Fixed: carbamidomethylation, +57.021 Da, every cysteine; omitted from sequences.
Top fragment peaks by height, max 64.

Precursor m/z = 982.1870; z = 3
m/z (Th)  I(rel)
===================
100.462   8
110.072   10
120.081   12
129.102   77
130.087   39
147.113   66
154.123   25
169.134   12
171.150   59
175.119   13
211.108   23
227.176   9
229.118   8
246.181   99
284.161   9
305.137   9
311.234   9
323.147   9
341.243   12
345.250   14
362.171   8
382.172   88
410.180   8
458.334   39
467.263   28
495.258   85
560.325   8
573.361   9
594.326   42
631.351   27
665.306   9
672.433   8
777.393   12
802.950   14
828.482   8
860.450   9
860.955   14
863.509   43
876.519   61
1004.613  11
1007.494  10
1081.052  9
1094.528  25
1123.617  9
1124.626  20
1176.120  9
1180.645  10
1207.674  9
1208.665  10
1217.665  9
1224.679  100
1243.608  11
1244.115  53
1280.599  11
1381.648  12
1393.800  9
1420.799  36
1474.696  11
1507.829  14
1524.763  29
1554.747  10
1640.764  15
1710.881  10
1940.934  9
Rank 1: no confident match
Neutral mass: 2943.539 Da

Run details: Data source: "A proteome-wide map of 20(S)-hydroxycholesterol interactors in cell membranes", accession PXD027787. The biological material was derived from Mus musculus. Conditions of this sample: strain: NIH3T3; material: cell lysate; extract: biotinylated 20(S)-hydroxycholesterol probe pulldown. Protease for the digest: trypsin. Precursors were fragmented using HCD.